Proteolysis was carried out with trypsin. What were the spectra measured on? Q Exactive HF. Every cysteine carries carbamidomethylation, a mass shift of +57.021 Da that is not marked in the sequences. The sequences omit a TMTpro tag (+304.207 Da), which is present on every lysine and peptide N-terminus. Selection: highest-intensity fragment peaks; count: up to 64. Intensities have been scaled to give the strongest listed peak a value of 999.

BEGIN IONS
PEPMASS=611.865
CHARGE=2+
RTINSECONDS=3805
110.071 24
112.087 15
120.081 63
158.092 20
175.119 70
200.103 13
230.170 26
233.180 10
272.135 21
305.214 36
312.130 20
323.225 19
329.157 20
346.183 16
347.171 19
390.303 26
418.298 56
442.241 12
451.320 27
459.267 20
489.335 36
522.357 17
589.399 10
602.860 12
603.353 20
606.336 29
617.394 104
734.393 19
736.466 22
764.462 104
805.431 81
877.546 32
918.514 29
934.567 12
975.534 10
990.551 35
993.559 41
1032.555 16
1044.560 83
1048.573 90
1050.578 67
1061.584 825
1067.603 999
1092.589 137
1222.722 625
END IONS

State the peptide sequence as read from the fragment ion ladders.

The neutral mass is 1221.715 Da for the 2+ precursor at m/z 611.865.

Series: y; read from: C-terminus; start: water plus a proton (19.018):
y1 175.119: +156.101 = R
y3 346.183: +171.064 = a gap that could be G + N
y4 459.267: +113.084 = L/I
y5 606.336: +147.069 = F
y6 734.393: +128.057 = Q
y7 805.431: +71.038 = A
Subtracting the last y ion from MH+: 417.29 = L/I with the terminal +304.21

With a proton (1.007) as the starting point, the b ladder from the N-terminus reads:
b1 418.298: +417.291 = L/I with the terminal +304.21
b2 489.335: +71.037 = A
b3 617.394: +128.059 = Q
b4 764.462: +147.068 = F
b5 877.546: +113.084 = L/I
b6 934.567: +57.021 = G
The gap from the last b ion to the whole peptide (MH+, less water) is 270.15, which corresponds to a gap that could be N + R

The complement of y 175.119 lies 114.04 from b 934.567: N

The assignment is LAQFIGNR, and calculation gives its mass as 1221.715 Da. Telling L from I takes more than these masses.

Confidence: firm
Fragment annotation:
  175.12 y1
  346.18 y3
  459.27 y4
  606.34 y5
  734.39 y6
  805.43 y7
  418.30 b1
  489.34 b2
  617.39 b3
  764.46 b4
  877.55 b5
  934.57 b6
  158.09 y1-NH3
  272.14 y2-NH3
  329.16 y3-NH3
  442.24 y4-NH3
  390.30 a1
  589.40 a3
  736.47 a4
  602.86 parent-H2O^2
  603.35 parent-NH3^2
  1222.72 parent
  112.09 immonium R-NH3
  120.08 immonium F
  305.21 tag ion